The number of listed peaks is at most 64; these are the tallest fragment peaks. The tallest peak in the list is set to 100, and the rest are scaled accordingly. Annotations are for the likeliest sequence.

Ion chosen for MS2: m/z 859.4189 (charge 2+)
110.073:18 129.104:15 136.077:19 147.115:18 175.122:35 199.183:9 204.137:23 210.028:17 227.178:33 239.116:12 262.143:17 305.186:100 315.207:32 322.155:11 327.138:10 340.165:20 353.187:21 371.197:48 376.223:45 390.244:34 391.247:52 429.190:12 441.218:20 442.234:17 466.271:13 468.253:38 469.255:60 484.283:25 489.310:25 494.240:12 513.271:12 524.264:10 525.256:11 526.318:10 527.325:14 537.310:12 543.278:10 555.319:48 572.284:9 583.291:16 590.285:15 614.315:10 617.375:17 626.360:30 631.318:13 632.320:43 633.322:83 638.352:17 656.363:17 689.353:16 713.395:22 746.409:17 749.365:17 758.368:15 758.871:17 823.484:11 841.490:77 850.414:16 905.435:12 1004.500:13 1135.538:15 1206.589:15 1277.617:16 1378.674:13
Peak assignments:
ion	m/z
y1 +K	147.115
y2 +D	262.143
y6	590.285
y7 +V	689.353
y9 +TD	905.435
y10 +V	1004.500
y11 +M	1135.538
y12 +A	1206.589
y13 +A	1277.617
y14 +T	1378.674
y15++ +H	758.368
b3 +TTH	340.165
b4 +T	441.218
b6 +AA	583.291
y1-H2O	129.104
y15-H2O++	749.365
b3-H2O	322.155
b5-H2O	494.240
p-H2O++	850.414
imm. H	110.073
y15++ isotope	758.871
Match: TTHTAAMVTDVGGVDDK - 99%
PTMs: none | Mass error: +14.2 ppm | Explained intensity: 22% | Backbone bonds with an ion: 11 of 16 | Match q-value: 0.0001 | Protein: BMP family protein (RAK27_06530, A0AAW9JUP6) | Position in protein: 40-56 | Species: Carnobacterium maltaromaticum | Measured neutral mass: 1716.823 Da | Order not fixed by the main ion series: T9-D10, G12-D15

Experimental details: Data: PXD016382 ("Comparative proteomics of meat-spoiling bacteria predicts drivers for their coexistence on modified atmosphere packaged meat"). Recorded for this sample: material: bacterial cells; medium: meat simulation medium; time: exponential growth phase. The proteins had been digested by trypsin. The fragmentation method was HCD, and the measurements were made on Q Exactive HF-X.